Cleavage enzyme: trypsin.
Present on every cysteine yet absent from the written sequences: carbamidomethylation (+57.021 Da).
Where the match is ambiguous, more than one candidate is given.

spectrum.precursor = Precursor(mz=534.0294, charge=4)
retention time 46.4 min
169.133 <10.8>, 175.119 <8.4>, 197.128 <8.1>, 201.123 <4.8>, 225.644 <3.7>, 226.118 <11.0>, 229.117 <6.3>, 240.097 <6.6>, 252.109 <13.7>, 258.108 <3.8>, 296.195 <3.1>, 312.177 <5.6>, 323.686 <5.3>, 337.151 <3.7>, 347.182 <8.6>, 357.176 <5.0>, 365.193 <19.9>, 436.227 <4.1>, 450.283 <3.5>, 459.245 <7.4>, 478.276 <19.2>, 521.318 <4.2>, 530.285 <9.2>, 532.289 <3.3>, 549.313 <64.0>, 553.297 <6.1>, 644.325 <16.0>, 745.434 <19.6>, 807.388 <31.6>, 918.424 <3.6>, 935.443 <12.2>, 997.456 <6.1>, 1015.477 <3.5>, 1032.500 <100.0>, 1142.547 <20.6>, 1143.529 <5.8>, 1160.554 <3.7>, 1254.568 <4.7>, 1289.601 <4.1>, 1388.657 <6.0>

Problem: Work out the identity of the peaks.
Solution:
175.119 y1
312.177 y2
459.245 y3
530.285 y4
644.325 y5
807.388 y6
935.443 y7
1032.500 y8
1160.554 y9
1289.601 y10
1388.657 y11
252.109 b2
365.193 b3
478.276 b4
549.313 b5
323.686 b6^2+
745.434 b7
918.424 y7-NH3
1015.477 y8-NH3
1143.529 y9-NH3
347.182 b3-H2O
532.289 b5-NH3
450.283 a4
521.318 a5
169.133 int. PV-CO
197.128 int. PV
201.123 int. VE-CO
226.118 int. QP
229.117 int. VE
240.097 int. EQ-H2O
258.108 int. EQ
296.195 int. PVV
357.176 int. VEQ
553.297 int. PVVEQ

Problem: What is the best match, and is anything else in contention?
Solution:
* HNLIAPVVEQPQYNAFHR - secure, 99%

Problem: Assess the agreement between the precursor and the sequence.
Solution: The computed m/z is 534.0302; the error is therefore -1.4 ppm.